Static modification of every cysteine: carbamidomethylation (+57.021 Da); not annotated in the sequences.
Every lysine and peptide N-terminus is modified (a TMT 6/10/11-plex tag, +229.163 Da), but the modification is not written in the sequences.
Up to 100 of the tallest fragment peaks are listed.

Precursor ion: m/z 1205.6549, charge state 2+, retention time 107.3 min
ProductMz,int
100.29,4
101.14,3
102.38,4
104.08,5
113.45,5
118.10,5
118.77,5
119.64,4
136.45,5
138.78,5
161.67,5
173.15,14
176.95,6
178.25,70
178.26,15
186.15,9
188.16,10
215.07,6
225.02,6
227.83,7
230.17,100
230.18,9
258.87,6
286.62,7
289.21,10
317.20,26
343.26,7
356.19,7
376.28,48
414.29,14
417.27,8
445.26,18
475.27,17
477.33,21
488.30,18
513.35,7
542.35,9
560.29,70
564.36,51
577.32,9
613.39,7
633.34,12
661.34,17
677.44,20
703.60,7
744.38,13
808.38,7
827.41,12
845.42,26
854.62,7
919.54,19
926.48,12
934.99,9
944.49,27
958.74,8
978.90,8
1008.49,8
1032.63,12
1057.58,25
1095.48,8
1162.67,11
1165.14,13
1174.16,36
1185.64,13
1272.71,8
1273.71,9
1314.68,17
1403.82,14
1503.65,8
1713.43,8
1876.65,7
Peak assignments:
- 376.28: y1+ +K
- 477.33: y2+ +T
- 564.36: y3+ +S
- 677.44: y4+ +L
- 919.54: y6+ +NQ
- 1032.63: y7+ +L
- 317.20: b1+ +S
- 445.26: b2+ +Q
- 560.29: b3+ +D
- 661.34: b4+ +T
- 808.38: b5+ +M[+15.9949]
- 1008.49: b7+ +TV
- 1272.71: y9-NH3+
- 744.38: b5-CH4SO+
- 845.42: b6-CH4SO+
- 944.49: b7-CH4SO+
- 1057.58: b8-CH4SO+
- 1185.64: b9-CH4SO+
- 1314.68: b10-CH4SO+
- 289.21: a1+
- 417.27: a2+
- 633.34: a4+
- 356.19: LNQ internal
- 230.17: intact tag
- 1273.71: y9-NH3+ iso1
ID: SQDTM[+15.9949]TVLQELNQLSTK, probability 99%
Modified residues: oxidation on M5 | Formula: C96[13C]8H178N24[15N]2O36S | Bond coverage: 12 of 16 | Taxon: Desulfitobacterium hafniense

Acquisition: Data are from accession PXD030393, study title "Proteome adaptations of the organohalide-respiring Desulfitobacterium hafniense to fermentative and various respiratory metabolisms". Sample organism: Desulfitobacterium hafniense DCB-2. Recorded for this sample: strain: DCB-2; material: cells; extract: OFF-Gel peptide fraction; fraction: 01. For digestion, trypsin was used. How were the spectra acquired? On Orbitrap Fusion Lumos, using HCD.